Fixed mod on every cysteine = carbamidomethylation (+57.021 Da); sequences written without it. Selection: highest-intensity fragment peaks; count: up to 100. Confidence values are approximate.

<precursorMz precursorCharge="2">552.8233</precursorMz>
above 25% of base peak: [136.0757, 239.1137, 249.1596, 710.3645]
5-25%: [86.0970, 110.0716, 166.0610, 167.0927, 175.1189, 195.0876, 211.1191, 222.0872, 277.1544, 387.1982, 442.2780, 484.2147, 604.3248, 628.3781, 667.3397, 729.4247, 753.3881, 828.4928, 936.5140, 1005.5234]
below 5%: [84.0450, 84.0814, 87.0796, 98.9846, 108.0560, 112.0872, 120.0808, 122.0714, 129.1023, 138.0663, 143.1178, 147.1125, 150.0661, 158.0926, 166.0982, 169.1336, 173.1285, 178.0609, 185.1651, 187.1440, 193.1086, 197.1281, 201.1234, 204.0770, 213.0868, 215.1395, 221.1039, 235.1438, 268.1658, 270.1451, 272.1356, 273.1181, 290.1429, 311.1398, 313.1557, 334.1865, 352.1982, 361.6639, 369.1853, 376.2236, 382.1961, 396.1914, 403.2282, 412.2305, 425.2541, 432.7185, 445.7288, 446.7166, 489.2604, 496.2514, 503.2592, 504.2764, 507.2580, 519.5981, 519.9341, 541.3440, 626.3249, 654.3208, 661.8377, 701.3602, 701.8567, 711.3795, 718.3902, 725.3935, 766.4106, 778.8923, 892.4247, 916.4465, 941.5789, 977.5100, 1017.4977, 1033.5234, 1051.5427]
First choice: YLVTSVPVAR
Confidence: almost certain, 99%
Modifications: none
Elemental formula: C51H85N13O14
Calculated mass: 1103.6339 Da
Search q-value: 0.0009
Fragment annotation: imm(L/I) (86.0970), imm(R-NH3) (112.0872), imm(Y) (136.0757), y(1)-NH3 (158.0926), y(1) (175.1189), a(2) (249.1596), PVA internal (268.1658), b(2) (277.1544), b(3) (376.2236), y(4)-NH3 (425.2541), y(4) (442.2780), y(5) (541.3440), y(6) (628.3781), y(7) (729.4247), y(8) (828.4928), y(9) (941.5789)

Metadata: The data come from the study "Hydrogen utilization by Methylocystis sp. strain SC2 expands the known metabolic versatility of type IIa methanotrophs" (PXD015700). Taxon: Methylocystis hydrogenophila. Conditions of this sample: strain: SC2; material: cells. Digestion protease: trypsin. Measured on Q Exactive.